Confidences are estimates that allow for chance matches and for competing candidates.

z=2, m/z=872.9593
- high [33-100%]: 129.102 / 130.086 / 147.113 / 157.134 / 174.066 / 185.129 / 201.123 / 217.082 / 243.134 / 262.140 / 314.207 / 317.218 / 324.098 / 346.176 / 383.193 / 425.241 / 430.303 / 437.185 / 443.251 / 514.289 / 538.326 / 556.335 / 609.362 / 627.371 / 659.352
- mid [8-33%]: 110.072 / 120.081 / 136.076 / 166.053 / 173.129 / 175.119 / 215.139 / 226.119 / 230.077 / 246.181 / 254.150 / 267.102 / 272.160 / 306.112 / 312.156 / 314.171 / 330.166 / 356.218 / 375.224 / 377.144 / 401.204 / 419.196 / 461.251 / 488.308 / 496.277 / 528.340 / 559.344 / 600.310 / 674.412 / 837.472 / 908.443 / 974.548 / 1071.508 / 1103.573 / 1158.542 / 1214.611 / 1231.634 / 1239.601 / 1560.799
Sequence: ALSEIQEHYSVLLDK [firm]
Calculated mass: 1743.9043 Da | Matched intensity: 46% | Order taken from the database: A1-L2, E7-H8
Annotated peaks: y1 +K 147.113 | y2 +D 262.140 | y3 +L 375.224 | y4 +L 488.308 | y6 +SV 674.412 | y7 +Y 837.472 | y9 +EH 1103.573 | y10 +Q 1231.634 | y13 +SEI 1560.799 | b2 +AL 185.129 | b3 +S 272.160 | b4 +E 401.204 | b5 +I 514.289 | b8 +QEH 908.443 | b9 +Y 1071.508 | b10 +S 1158.542 | y1-H2O 129.102 | y1-NH3 130.086 | y10-NH3 1214.611 | b3-H2O 254.150 | b4-H2O 383.193 | b5-H2O 496.277 | b11-H2O 1239.601 | a2 157.134 | internal LSE-H2O 312.156 | internal LSE 330.166 | internal LSEI 443.251 | immonium H 110.072 | immonium Y 136.076

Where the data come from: The study's record names Spodoptera frugiperda and Trichoplusia ni. Sample conditions: strain: Sf21; material: cells; extract: tryptic peptides, high pH reversed-phase prefractionated; method: MaxQuant Andromeda peak list, HCD FTMS. The protease here was trypsin. Peaks come from MaxQuant's processed lists, in which most multiply charged fragments are given as 1+.